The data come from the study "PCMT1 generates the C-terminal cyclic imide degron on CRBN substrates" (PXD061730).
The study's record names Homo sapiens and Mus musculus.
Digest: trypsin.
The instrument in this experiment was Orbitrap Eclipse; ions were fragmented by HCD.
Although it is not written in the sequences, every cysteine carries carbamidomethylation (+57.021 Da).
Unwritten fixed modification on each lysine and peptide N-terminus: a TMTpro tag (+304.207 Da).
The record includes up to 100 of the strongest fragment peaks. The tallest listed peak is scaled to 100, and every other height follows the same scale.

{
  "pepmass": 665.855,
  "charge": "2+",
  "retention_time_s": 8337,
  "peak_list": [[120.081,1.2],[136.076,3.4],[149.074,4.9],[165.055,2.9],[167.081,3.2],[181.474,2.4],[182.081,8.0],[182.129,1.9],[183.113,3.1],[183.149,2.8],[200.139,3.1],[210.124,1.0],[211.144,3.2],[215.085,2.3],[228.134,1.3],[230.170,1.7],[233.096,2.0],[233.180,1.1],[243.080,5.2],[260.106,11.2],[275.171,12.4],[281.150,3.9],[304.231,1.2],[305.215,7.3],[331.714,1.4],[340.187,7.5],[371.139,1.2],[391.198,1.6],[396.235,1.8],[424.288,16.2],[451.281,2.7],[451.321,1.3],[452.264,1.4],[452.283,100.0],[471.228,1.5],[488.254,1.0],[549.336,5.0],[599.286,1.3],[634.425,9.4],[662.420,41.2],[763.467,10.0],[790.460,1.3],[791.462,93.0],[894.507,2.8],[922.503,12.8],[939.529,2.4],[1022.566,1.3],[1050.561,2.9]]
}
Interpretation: FPLEMQVY (confidence 99%)
Modified residues: only the fixed ones | Calculated mass: 1329.6964 Da | Backbone bonds with an ion: 7 of 7 | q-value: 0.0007 | Source protein: Receptor-type tyrosine-protein phosphatase zeta (Ptprz1, B9EKR1) | Position in protein: 149-156 | Neutral mass: 1329.695 Da
Peak labels: y1 (182.081), y2 (281.150), b1 (452.283), b2 (549.336), b3 (662.420), b4 (791.462), b5 (922.503), b6 (1050.561), y3-18 (391.198), a1 (424.288), a3 (634.425), a4 (763.467), a5 (894.507), a6 (1022.566), internal-PL-28 (183.149), internal-QV-28 (200.139), internal-PL (211.144), internal-QV (228.134), internal-MQ (260.106), internal-PLE (340.187), internal-PLEM (471.228), internal-PLEMQ (599.286), imm F (120.081), imm Y (136.076), whole tag (305.215)